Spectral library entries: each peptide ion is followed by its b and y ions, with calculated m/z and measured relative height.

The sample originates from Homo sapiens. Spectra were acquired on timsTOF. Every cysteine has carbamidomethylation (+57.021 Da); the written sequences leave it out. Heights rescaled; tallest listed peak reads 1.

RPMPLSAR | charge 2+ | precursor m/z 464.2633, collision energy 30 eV
254.16   0.34 (b2+)
385.20   0.24 (b3+)
446.27   0.23 (y4+)
482.25   0.24 (b4+)
543.32   0.91 (y5+)
595.34   0.48 (b5+)
674.37   0.33 (y6+)
682.37   0.73 (b6+)
753.41   0.20 (b7+)
771.42   1.00 (y7+)

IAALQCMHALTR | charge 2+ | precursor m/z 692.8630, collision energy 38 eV
256.17   0.69 (b3+)
276.17   0.51 (y2+)
369.25   0.34 (b4+)
389.25   0.40 (y3+)
460.29   0.53 (y4+)
497.31   0.33 (b5+)
597.35   0.33 (y5+)
657.34   0.18 (b6+)
728.39   1.00 (y6+)
888.42   0.35 (y7+)
1016.48   0.44 (y8+)
1109.56   0.24 (b10+)
1129.56   0.29 (y9+)
1200.60   0.36 (y10+)
1271.63   0.25 (y11+)

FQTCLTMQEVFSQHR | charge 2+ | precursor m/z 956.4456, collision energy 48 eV
312.18   0.44 (y2+)
377.18   1.00 (b3+)
440.24   0.62 (y3+)
527.27   0.67 (y4+)
537.21   0.47 (b4+)
674.34   0.70 (y5+)
773.41   0.51 (y6+)
902.45   0.30 (y7+)
1030.51   0.41 (y8+)
1161.55   0.56 (y9+)
1262.59   0.34 (y10+)
1636.76   0.20 (y13+)

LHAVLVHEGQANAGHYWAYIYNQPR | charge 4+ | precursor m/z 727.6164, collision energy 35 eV
322.19   0.34 (b3+)
385.74   1.00 (b7++)
400.23   0.72 (y3+)
534.34   0.34 (b5+)
677.34   0.34 (y5+)
755.86   0.69 (y11++)
767.90   0.69 (b15++)
770.47   0.32 (b7+)
790.42   0.42 (y6+)
953.48   0.46 (y7+)
1004.97   0.38 (y17++)
1024.52   0.53 (y8+)
1059.52   0.22 (b19++)
1210.60   0.22 (y9+)

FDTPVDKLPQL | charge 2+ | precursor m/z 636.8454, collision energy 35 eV
263.10   0.55 (b2+)
357.21   1.00 (y3+)
364.15   0.27 (b3+)
598.39   0.22 (y5+)
713.42   0.60 (y6+)
803.39   0.17 (b7+)
812.49   0.19 (y7+)
909.54   0.20 (y8+)
916.48   0.15 (b8+)
1010.59   0.39 (y9+)
1013.53   0.34 (b9+)
1125.61   0.18 (y10+)